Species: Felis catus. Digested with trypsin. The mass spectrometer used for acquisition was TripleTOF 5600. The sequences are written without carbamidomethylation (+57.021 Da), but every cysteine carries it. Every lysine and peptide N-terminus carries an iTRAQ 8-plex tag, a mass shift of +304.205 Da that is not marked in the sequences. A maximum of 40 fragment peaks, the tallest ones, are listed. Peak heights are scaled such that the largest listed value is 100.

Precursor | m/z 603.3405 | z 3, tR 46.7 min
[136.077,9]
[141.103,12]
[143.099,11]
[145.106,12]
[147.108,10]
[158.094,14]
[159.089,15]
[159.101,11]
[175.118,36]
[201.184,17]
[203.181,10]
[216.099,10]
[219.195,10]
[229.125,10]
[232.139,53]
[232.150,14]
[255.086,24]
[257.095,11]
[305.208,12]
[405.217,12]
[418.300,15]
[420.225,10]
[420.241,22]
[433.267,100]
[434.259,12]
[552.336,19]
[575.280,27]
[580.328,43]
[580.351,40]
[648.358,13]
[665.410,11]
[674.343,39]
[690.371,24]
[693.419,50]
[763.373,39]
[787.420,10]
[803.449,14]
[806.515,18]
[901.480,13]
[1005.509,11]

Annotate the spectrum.
y1-17 at 158.09, y1 at 175.12, y2 at 232.14, cleaved tag at 305.21, b1 at 433.27, a2 at 552.34, y5 at 575.28, b2 at 580.35, y6 at 674.34, b3 at 693.42, y7 at 787.42, b4 at 806.52, y8 at 901.48

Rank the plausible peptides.
QFLLTNLVEVDGR
Match confidence: very high, 99%
Other candidates: n/a

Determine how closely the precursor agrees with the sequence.
Theory gives m/z 603.3455; the error is then -8.3 ppm.

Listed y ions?
y1, y2, y5, y6, y7 and y8.

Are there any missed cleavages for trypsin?
Zero.

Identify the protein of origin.
sn-1-specific diacylglycerol lipase ABHD11 (ABHD11, A0ABI8A0M6), residues 285 to 297.